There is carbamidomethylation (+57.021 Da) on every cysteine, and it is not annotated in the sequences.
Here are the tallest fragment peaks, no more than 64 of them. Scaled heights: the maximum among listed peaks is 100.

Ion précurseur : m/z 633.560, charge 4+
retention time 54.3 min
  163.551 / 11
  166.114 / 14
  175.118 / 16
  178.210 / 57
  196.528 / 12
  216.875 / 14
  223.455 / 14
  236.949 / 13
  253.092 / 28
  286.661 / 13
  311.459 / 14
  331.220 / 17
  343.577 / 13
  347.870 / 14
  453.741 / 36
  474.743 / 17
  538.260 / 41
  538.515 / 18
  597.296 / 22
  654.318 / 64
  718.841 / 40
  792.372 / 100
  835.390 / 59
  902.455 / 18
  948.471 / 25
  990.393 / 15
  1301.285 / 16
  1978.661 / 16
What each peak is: 175.118: y1 +R, 331.220: y2 +R, 166.114: y2^2, 453.741: y7^2, 597.296: y10^2 +ATD, 654.318: y11^2 +N, 718.841: y12^2 +E, 792.372: y13^2 +F, 253.092: b2 +DH, 538.260: b5 +IAT, 835.390: b8 +PAE, 948.471: b9 +L, 474.743: b9^2
Possible sequences:
  DHIATPAELFENATDYVPTDRR (prob. 0.90)
Formula: C110H167N31O38; Share of listed intensity explained: 65%; Backbone bonds with an ion: 10 of 21; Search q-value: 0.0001; Measured neutral mass: 2530.211 Da; Order not fixed by the main ion series: D1-H2, I3-T5, P6-E8, A13-D15, Y16-D20

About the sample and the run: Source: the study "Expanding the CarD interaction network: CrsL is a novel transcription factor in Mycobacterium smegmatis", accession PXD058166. The sample material stems from Mycolicibacterium smegmatis. Sample details: material: cells; genotype: ApeB-FLAG; treatment: anhydrotetracycline induction; dose: 10 ng/mL anhydrotetracycline; time: stationary phase (24 h); medium: Middlebrook 7H9 with 0.2% glycerol and 0.05% Tween 80; extract: anti-FLAG immunoprecipitation eluate. The proteins had been digested by trypsin. MS/MS on Orbitrap Fusion Lumos, fragmentation by HCD.